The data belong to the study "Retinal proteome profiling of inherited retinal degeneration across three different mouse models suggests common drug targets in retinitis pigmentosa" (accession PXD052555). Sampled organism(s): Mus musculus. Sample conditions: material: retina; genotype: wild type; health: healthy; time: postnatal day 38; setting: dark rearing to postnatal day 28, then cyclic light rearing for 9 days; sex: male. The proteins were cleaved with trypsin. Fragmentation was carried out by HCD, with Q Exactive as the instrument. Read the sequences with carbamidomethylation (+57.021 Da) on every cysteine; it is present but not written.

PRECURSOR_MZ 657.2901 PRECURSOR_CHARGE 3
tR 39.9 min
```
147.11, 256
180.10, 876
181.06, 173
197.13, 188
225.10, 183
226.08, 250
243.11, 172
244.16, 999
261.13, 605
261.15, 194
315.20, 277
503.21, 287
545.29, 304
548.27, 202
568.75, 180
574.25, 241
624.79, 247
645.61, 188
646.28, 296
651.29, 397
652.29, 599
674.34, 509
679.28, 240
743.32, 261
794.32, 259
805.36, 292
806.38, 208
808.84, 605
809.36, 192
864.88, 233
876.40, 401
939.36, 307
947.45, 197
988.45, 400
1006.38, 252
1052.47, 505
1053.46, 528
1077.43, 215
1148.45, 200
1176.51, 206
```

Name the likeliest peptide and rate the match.
QNLEGDHNDAAMETEAPK [0.99]

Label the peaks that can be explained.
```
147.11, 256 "y1+"
180.10, 876 "n/a"
181.06, 173 "n/a"
197.13, 188 "n/a"
225.10, 183 "b2-H2O+"
226.08, 250 "b2-NH3+"
243.11, 172 "b2+"
244.16, 999 "y2+"
261.13, 605 "n/a"
261.15, 194 "n/a"
315.20, 277 "y3+"
503.21, 287 "b9-H2O++"
545.29, 304 "y5+"
548.27, 202 "n/a"
568.75, 180 "n/a"
574.25, 241 "b11-H2O++"
624.79, 247 "n/a"
645.61, 188 "n/a"
646.28, 296 "n/a"
651.29, 397 "precursor-H2O+++"
652.29, 599 "n/a"
674.34, 509 "y6+"
679.28, 240 "n/a"
743.32, 261 "y14++"
794.32, 259 "n/a"
805.36, 292 "n/a"
806.38, 208 "n/a"
808.84, 605 "n/a"
809.36, 192 "n/a"
864.88, 233 "n/a"
876.40, 401 "y8+"
939.36, 307 "n/a"
947.45, 197 "y9+"
988.45, 400 "n/a"
1006.38, 252 "b9-NH3+"
1052.47, 505 "n/a"
1053.46, 528 "n/a"
1077.43, 215 "n/a"
1148.45, 200 "b11-NH3+"
1176.51, 206 "y11+"
```

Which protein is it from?
Heat shock 70 kDa protein 4L (Hspa4l, P48722), residues 501 to 518.

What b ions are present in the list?
b2.

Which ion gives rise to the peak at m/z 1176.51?
The ion y11+ gives the peak at m/z 1176.51; it corresponds to the last 11 residues (NDAAMETEAPK), charge 1+.